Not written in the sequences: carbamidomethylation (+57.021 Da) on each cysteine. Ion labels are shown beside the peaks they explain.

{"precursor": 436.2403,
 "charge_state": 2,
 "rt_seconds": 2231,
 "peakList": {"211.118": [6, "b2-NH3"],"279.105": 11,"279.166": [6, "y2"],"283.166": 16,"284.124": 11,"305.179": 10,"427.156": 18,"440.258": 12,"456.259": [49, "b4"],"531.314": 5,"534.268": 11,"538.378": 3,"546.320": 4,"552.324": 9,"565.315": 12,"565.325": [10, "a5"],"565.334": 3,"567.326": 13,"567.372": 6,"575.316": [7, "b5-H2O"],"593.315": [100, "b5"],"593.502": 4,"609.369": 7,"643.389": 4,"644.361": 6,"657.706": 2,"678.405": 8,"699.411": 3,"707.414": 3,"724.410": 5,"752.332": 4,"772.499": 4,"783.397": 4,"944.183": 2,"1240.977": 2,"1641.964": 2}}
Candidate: ARLDHLF
Certainty: 0.60
Other contenders: nothing close

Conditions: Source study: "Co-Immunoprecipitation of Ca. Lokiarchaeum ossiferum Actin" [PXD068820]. organism=Candidatus Lokiarchaeum ossiferum. The sample: material: formaldehyde-crosslinked cell lysate; treatment: anti-Lokiactin antibody pull-down; extract: immunoprecipitation, on-bead digest. Protein digestion was performed with trypsin. The data come from timsTOF HT.